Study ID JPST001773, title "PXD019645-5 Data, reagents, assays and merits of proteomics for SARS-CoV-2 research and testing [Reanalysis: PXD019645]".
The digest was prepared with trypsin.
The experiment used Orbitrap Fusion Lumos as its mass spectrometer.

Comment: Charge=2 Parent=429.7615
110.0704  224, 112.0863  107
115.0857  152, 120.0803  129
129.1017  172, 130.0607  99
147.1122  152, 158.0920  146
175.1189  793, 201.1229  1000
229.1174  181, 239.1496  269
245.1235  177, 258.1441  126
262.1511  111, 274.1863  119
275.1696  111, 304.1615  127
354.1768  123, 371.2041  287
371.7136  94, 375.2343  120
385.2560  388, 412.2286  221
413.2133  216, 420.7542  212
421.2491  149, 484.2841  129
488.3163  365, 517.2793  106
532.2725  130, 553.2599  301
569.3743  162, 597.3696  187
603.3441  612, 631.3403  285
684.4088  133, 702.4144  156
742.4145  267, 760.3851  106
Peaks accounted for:
112.0863 immonium R-17
158.0920 y1-17
175.1189 y1
201.1229 int(LS)
229.1174 int(DI)
239.1496 b2-17
245.1235 y2-17
262.1511 y2
354.1768 b3-17
371.2041 b3
371.7136 y6-17^2+
375.2343 y3
420.7542 precursor-18^2+
421.2491 precursor-17^2+
484.2841 b4
488.3163 y4
569.3743 a5
597.3696 b5
603.3441 y5
684.4088 b6
742.4145 y6-17
Best match: VRDILSR
Probability correct: 0.90
Next best: VRDLLSR (confidence 0.10)
Precursor error: +0.2 ppm
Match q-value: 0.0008
Order not shown by the fragments: V1-R2